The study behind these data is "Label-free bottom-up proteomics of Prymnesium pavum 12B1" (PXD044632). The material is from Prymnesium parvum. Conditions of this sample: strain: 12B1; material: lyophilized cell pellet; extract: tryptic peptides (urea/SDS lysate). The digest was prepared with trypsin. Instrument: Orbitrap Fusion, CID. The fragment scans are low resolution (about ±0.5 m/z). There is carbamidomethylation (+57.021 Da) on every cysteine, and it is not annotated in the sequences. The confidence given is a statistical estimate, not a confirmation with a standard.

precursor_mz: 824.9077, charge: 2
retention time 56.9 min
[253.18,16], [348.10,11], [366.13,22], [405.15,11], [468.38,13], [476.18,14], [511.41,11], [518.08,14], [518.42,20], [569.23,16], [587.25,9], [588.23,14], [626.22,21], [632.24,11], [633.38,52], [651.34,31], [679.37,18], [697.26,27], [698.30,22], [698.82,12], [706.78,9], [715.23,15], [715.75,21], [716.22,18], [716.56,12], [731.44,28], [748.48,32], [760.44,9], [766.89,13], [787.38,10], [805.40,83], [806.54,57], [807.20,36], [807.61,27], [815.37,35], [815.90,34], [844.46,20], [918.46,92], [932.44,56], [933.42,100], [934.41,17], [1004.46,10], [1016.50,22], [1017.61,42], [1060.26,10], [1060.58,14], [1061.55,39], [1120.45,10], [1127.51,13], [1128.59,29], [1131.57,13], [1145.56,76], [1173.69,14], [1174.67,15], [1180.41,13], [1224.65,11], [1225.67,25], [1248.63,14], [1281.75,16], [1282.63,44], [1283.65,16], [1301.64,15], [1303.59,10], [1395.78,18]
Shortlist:
#1 FAEGVQVLGDDGDKAK	almost certain
Chemical formula: C71H113N19O26
Mass error: -5.8 ppm
Intensity explained: 41%
Bonds covered: 10 of 15
Protein's organism: Prymnesium parvum
Fragment assignments:
[253.18,16] "unassigned", [348.10,11] "b3", [366.13,22] "unassigned", [405.15,11] "b4", [468.38,13] "unassigned", [476.18,14] "unassigned", [511.41,11] "unassigned", [518.08,14] "unassigned", [518.42,20] "y5", [569.23,16] "unassigned", [587.25,9] "unassigned", [588.23,14] "unassigned", [626.22,21] "unassigned", [632.24,11] "b6", [633.38,52] "y6", [651.34,31] "y13++", [679.37,18] "unassigned", [697.26,27] "unassigned", [698.30,22] "unassigned", [698.82,12] "unassigned", [706.78,9] "unassigned", [715.23,15] "unassigned", [715.75,21] "unassigned", [716.22,18] "unassigned", [716.56,12] "unassigned", [731.44,28] "b7", [748.48,32] "y7", [760.44,9] "unassigned", [766.89,13] "unassigned", [787.38,10] "y8-H2O", [805.40,83] "y8", [806.54,57] "unassigned", [807.20,36] "unassigned", [807.61,27] "unassigned", [815.37,35] "unassigned", [815.90,34] "prec-H2O++", [844.46,20] "b8", [918.46,92] "y9", [932.44,56] "unassigned", [933.42,100] "unassigned", [934.41,17] "unassigned", [1004.46,10] "unassigned", [1016.50,22] "b10", [1017.61,42] "y10", [1060.26,10] "unassigned", [1060.58,14] "unassigned", [1061.55,39] "unassigned", [1120.45,10] "unassigned", [1127.51,13] "unassigned", [1128.59,29] "y11-NH3", [1131.57,13] "b11", [1145.56,76] "y11", [1173.69,14] "unassigned", [1174.67,15] "unassigned", [1180.41,13] "unassigned", [1224.65,11] "unassigned", [1225.67,25] "unassigned", [1248.63,14] "unassigned", [1281.75,16] "unassigned", [1282.63,44] "unassigned", [1283.65,16] "unassigned", [1301.64,15] "y13", [1303.59,10] "b13", [1395.78,18] "unassigned"